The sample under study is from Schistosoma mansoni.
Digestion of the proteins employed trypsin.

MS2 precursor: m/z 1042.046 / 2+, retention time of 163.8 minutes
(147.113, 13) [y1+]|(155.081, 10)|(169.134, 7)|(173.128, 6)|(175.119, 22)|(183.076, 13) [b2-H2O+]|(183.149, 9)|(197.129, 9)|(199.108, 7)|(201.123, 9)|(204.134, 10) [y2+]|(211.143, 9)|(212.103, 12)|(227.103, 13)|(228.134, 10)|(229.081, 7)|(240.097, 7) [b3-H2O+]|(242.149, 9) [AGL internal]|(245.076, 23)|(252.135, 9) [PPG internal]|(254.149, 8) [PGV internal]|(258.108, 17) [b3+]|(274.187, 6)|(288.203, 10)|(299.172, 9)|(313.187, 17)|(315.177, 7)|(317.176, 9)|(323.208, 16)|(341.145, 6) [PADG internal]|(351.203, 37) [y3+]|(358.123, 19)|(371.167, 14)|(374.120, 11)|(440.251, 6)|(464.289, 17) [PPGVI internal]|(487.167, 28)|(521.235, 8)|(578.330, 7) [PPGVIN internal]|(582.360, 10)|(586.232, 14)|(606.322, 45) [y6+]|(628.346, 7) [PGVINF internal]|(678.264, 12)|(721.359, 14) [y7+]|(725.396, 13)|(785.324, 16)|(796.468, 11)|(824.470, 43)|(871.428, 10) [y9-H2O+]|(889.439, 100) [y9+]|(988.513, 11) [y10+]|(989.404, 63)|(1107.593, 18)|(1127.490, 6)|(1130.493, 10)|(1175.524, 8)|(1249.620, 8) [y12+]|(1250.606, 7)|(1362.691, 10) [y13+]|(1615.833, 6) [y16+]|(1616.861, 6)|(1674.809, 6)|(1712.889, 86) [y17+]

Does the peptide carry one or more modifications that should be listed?
Negative.

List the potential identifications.
1) EAGLPPGVINFVPADGPTFGK (99%)

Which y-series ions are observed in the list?
y1, y2, y3, y6, y7, y9, y10, y12, y13, y16 and y17.

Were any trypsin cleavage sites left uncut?
No.

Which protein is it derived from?
Multifunctional fusion protein (A0A3Q0KGZ5), residues 250 to 270 (shared; other genes: 1).

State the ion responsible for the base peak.
m/z 889.439 is y9+: the last 9 residues (PADGPTFGK), charge 1+.